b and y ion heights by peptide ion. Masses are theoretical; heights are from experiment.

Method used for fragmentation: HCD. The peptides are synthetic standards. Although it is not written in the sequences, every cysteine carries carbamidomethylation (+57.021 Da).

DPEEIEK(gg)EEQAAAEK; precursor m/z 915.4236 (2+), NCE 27
-----
147.1128 ... 9.0 <y1>;
213.0870 ... 10.0 <b2>;
276.1554 ... 16.0 <y2>;
342.1296 ... 26.0 <b3>;
347.1925 ... 29.0 <y3>;
418.2296 ... 20.0 <y4>;
471.1722 ... 69.0 <b4>;
489.2667 ... 19.0 <y5>;
559.2778 ... 2.0 <y9²⁺>;
584.2562 ... 32.0 <b5>;
617.3253 ... 14.0 <y6>;
623.7991 ... 3.0 <y10²⁺>;
680.3412 ... 8.0 <y11²⁺>;
713.2988 ... 25.0 <b6>;
742.3310 ... 3.0 <b12²⁺>;
744.8625 ... 10.0 <y12²⁺>;
746.3679 ... 23.0 <y7>;
777.8495 ... 2.0 <b13²⁺>;
809.3837 ... 8.0 <y13²⁺>;
857.9102 ... 100.0 <y14²⁺>;
875.4105 ... 43.0 <y8>;
955.4367 ... 13.0 <b7>;
1084.4794 ... 8.0 <b8>;
1117.5483 ... 43.0 <y9>;
1213.5219 ... 7.0 <b9>;
1246.5909 ... 66.0 <y10>;
1341.5804 ... 6.0 <b10>;
1359.6750 ... 33.0 <y11>;
1412.6176 ... 5.0 <b11>;
1483.6547 ... 6.0 <b12>;
1488.7177 ... 14.0 <y12>;
1554.6918 ... 4.0 <b13>;
1617.7603 ... 4.0 <y13>;
1683.7344 ... 2.0 <b14>
-----

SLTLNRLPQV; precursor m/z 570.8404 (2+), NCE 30
-----
118.0863 ... 17.0 <y1>;
201.1234 ... 56.0 <b2>;
246.1448 ... 9.0 <y2>;
302.1711 ... 28.0 <b3>;
343.1976 ... 84.0 <y3>;
456.2816 ... 11.0 <y4>;
470.7823 ... 5.0 <y8²⁺>;
512.3009 ... 6.0 <b9²⁺>;
612.3828 ... 14.0 <y5>;
685.3992 ... 34.0 <b6>;
726.4257 ... 66.0 <y6>;
798.4832 ... 72.0 <b7>;
839.5098 ... 49.0 <y7>;
940.5574 ... 100.0 <y8>;
1023.5945 ... 9.0 <b9>
-----

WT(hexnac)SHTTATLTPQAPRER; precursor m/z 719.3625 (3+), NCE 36
-----
175.1190 ... 38.0 <y1>;
427.2356 ... 20.0 <y7²⁺>;
477.7594 ... 7.0 <y8²⁺>;
557.3154 ... 7.0 <y4>;
584.8253 ... 24.0 <y10²⁺>;
620.3439 ... 23.0 <y11²⁺>;
670.8677 ... 66.0 <y12²⁺>;
721.3915 ... 100.0 <y13²⁺>;
789.9210 ... 32.0 <y14²⁺>;
833.4370 ... 51.0 <y15²⁺>;
853.4639 ... 27.0 <y7>;
954.5115 ... 9.0 <y8>
-----

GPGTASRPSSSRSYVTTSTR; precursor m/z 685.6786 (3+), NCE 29
-----
155.0815 ... 22.6 <b2>;
175.1190 ... 64.5 <y1>;
212.1030 ... 16.1 <b3>;
313.1506 ... 12.9 <b4>;
363.1987 ... 6.5 <y3>;
384.1878 ... 6.5 <b5>;
464.2463 ... 6.5 <y4>;
565.2940 ... 29.0 <y5>;
571.2891 ... 61.3 <b12²⁺>;
579.2991 ... 9.7 <y10²⁺>;
614.8051 ... 16.1 <b13²⁺>;
622.8151 ... 6.5 <y11²⁺>;
627.3209 ... 25.8 <b7>;
664.3624 ... 35.5 <y6>;
666.3311 ... 19.4 <y12²⁺>;
696.3367 ... 6.5 <b14²⁺>;
714.8575 ... 100.0 <y13²⁺>;
745.8710 ... 9.7 <b15²⁺>;
796.3948 ... 9.7 <b16²⁺>;
827.4258 ... 16.1 <y7>;
846.9186 ... 19.4 <b17²⁺>;
890.4346 ... 25.8 <b18²⁺>;
914.4578 ... 41.9 <y8>;
940.9585 ... 41.9 <b19²⁺>;
950.9772 ... 9.7 <y18²⁺>
-----

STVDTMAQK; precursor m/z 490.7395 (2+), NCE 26
-----
147.1128 ... 15.0 <y1>;
189.0870 ... 43.0 <b2>;
275.1714 ... 3.0 <y2>;
346.2085 ... 12.0 <y3>;
396.6996 ... 3.0 <y7²⁺>;
447.2235 ... 3.0 <y8²⁺>;
477.2490 ... 4.0 <y4>;
578.2966 ... 32.0 <y5>;
693.3236 ... 97.0 <y6>;
792.3920 ... 100.0 <y7>
-----

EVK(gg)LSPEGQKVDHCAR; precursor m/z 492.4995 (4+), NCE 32
-----
175.1190 ... 8.0 <y1>;
229.1183 ... 2.0 <b2>;
246.1561 ... 5.0 <y2>;
272.1265 ... 10.0 <y4²⁺>;
329.6399 ... 3.0 <y5²⁺>;
357.5102 ... 4.0 <y9³⁺>;
379.1741 ... 3.0 <y6²⁺>;
406.1867 ... 16.0 <y3>;
432.8753 ... 68.0 <y11³⁺>;
443.2216 ... 10.0 <y7²⁺>;
461.8860 ... 11.0 <y12³⁺>;
471.2562 ... 8.0 <b3>;
507.2509 ... 4.0 <y8²⁺>;
535.7617 ... 65.0 <y9²⁺>;
543.2456 ... 35.0 <y4>;
580.2933 ... 5.0 <y14³⁺>;
600.2830 ... 38.0 <y10²⁺>;
613.3161 ... 3.0 <y15³⁺>;
648.8093 ... 100.0 <y11²⁺>;
658.2726 ... 32.0 <y5>;
671.3723 ... 3.0 <b5>;
692.3253 ... 30.0 <y12²⁺>;
748.8674 ... 5.0 <y13²⁺>;
757.3410 ... 27.0 <y6>;
885.4360 ... 13.0 <y7>;
1013.4945 ... 1.0 <y8>;
1070.5160 ... 4.0 <y9>
-----

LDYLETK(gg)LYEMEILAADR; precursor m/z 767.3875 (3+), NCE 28
-----
175.1190 ... 16.0 <y1>;
229.1183 ... 17.0 <b2>;
290.1459 ... 8.0 <y2>;
361.1830 ... 29.0 <y3>;
392.1816 ... 33.0 <b3>;
432.2201 ... 82.0 <y4>;
505.2657 ... 10.0 <b4>;
545.3042 ... 100.0 <y5>;
634.3083 ... 11.0 <b5>;
658.3882 ... 63.0 <y6>;
691.8455 ... 8.0 <b10²⁺>;
735.3560 ... 7.0 <b6>;
757.3658 ... 5.0 <b11²⁺>;
783.4033 ... 10.0 <y12²⁺>;
787.4308 ... 44.0 <y7>;
821.8871 ... 13.0 <b12²⁺>;
833.9271 ... 16.0 <y13²⁺>;
878.4291 ... 7.0 <b13²⁺>;
898.4484 ... 13.0 <y14²⁺>;
918.4713 ... 42.0 <y8>;
954.9904 ... 7.0 <y15²⁺>;
977.4938 ... 8.0 <b7>;
1036.5221 ... 11.0 <y16²⁺>;
1047.5139 ... 24.0 <y9>;
1090.5779 ... 14.0 <b8>;
1094.0355 ... 5.0 <y17²⁺>;
1210.5773 ... 22.0 <y10>;
1253.6412 ... 5.0 <b9>;
1323.6613 ... 12.0 <y11>;
1382.6838 ... 11.0 <b10>;
1642.7668 ... 8.0 <b12>
-----

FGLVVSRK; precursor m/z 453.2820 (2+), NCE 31
-----
205.0972 ... 35.0 <b2>;
245.1608 ... 1.0 <y4²⁺>;
294.6950 ... 9.0 <y5²⁺>;
303.2139 ... 2.0 <y2>;
318.1812 ... 40.0 <b3>;
351.2371 ... 17.0 <y6²⁺>;
379.7478 ... 23.0 <y7²⁺>;
390.2459 ... 24.0 <y3>;
417.2496 ... 6.0 <b4>;
489.3144 ... 100.0 <y4>;
588.3828 ... 87.0 <y5>;
701.4669 ... 20.0 <y6>;
758.4883 ... 43.0 <y7>
-----

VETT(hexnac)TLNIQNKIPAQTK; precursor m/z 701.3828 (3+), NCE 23
-----
229.1183 ... 68.0 <b2>;
248.1605 ... 10.0 <y2>;
330.1660 ... 9.0 <b3>;
376.2191 ... 2.0 <y3>;
544.3090 ... 100.0 <y5>;
570.8404 ... 2.0 <y10²⁺>;
627.8619 ... 9.0 <y11²⁺>;
657.3930 ... 9.0 <y6>;
684.4039 ... 18.0 <y12²⁺>;
734.9277 ... 24.0 <y13²⁺>;
886.9913 ... 7.0 <y14²⁺>;
899.5309 ... 3.0 <y8>;
937.5151 ... 72.0 <y15²⁺>;
1002.0364 ... 6.0 <y16²⁺>;
1027.5895 ... 10.0 <y9>;
1140.6736 ... 3.0 <y10>;
1254.7164 ... 10.0 <y11>
-----

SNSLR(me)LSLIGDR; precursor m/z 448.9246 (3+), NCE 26
-----
174.0873 ... 2.0 <y3²⁺>;
175.1190 ... 7.0 <y1>;
202.0822 ... 14.0 <b2>;
230.6293 ... 5.0 <y4²⁺>;
286.6612 ... 1.0 <b5²⁺>;
289.1143 ... 2.0 <b3>;
347.1674 ... 32.0 <y3>;
386.7192 ... 1.0 <b7²⁺>;
402.1983 ... 1.0 <b4>;
443.2613 ... 4.0 <b8²⁺>;
460.2514 ... 31.0 <y4>;
472.2878 ... 9.0 <y8²⁺>;
528.8298 ... 17.0 <y9²⁺>;
572.3458 ... 100.0 <y10²⁺>;
573.3355 ... 18.0 <y5>;
629.3673 ... 16.0 <y11²⁺>;
660.3675 ... 5.0 <y6>;
685.3992 ... 2.0 <b6>;
772.4312 ... 4.0 <b7>;
773.4516 ... 3.0 <y7>;
885.5153 ... 7.0 <b8>
-----

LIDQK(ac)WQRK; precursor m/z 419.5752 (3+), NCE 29
-----
147.1128 ... 3.0 <y1>;
227.1754 ... 5.0 <b2>;
303.2139 ... 8.0 <y2>;
394.2323 ... 10.0 <y5²⁺>;
431.2725 ... 11.0 <y3>;
458.2616 ... 27.0 <y6²⁺>;
515.7751 ... 100.0 <y7²⁺>;
572.3171 ... 50.0 <y8²⁺>;
617.3518 ... 27.0 <y4>;
787.4573 ... 20.0 <y5>;
915.5159 ... 4.0 <y6>;
1030.5428 ... 4.0 <y7>
-----

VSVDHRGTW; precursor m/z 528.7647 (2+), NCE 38
-----
187.1077 ... 27.0 <b2>;
205.0972 ... 9.0 <y1>;
306.1448 ... 2.0 <y2>;
328.6668 ... 13.0 <y5²⁺>;
386.1803 ... 20.0 <y6²⁺>;
426.7198 ... 5.0 <b8²⁺>;
435.7145 ... 16.0 <y7²⁺>;
479.2305 ... 38.0 <y8²⁺>;
519.2674 ... 12.0 <y4>;
656.3263 ... 100.0 <y5>;
694.3631 ... 1.0 <b6>;
771.3533 ... 61.0 <y6>;
852.4323 ... 3.0 <b8>;
870.4217 ... 24.0 <y7>;
957.4537 ... 31.0 <y8>
-----

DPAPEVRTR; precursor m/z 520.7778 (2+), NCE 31
-----
213.0870 ... 1.0 <b2>;
284.1241 ... 1.0 <b3>;
379.2194 ... 10.0 <y6²⁺>;
414.7379 ... 3.0 <y7²⁺>;
463.2643 ... 100.0 <y8²⁺>;
531.3362 ... 1.0 <y4>;
757.4315 ... 4.0 <y6>
-----

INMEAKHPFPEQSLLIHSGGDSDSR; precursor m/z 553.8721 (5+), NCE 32
-----
175.1190 ... 10.0 <y1>;
228.1343 ... 36.0 <b2>;
232.6086 ... 3.0 <y4²⁺>;
262.1510 ... 100.0 <y2>;
359.1747 ... 7.0 <b3>;
377.1779 ... 11.0 <y3>;
381.8511 ... 2.0 <y11³⁺>;
389.1989 ... 2.0 <b10³⁺>;
412.7078 ... 2.0 <b7²⁺>;
432.2131 ... 3.0 <b11³⁺>;
459.1890 ... 83.0 <y9²⁺>;
461.2342 ... 4.0 <b8²⁺>;
464.2100 ... 25.0 <y4>;
474.8993 ... 2.0 <b12³⁺>;
488.2173 ... 2.0 <b4>;
515.7311 ... 32.0 <y10²⁺>;
534.2569 ... 3.0 <y15³⁺>;
534.7684 ... 18.0 <b9²⁺>;
559.2545 ... 3.0 <b5>;
566.6078 ... 4.0 <y16³⁺>;
572.2731 ... 61.0 <y11²⁺>;
583.2948 ... 2.0 <b10²⁺>;
628.8151 ... 24.0 <y12²⁺>;
647.8161 ... 31.0 <b11²⁺>;
672.3311 ... 41.0 <y13²⁺>;
687.3494 ... 3.0 <b6>;
693.2798 ... 37.0 <y7>;
711.8453 ... 14.0 <b12²⁺>;
736.3604 ... 7.0 <y14²⁺>;
755.3614 ... 13.0 <b13²⁺>;
780.3118 ... 77.0 <y8>;
800.8817 ... 3.0 <y15²⁺>;
824.4083 ... 6.0 <b7>;
849.4081 ... 5.0 <y16²⁺>;
864.4113 ... 2.0 <b24³⁺>;
917.3708 ... 38.0 <y9>;
921.4611 ... 2.0 <b8>;
971.4687 ... 2.0 <y18²⁺>;
1030.4548 ... 8.0 <y10>;
1068.5295 ... 19.0 <b9>;
1143.5389 ... 2.0 <y11>;
1151.5679 ... 2.0 <b21²⁺>
-----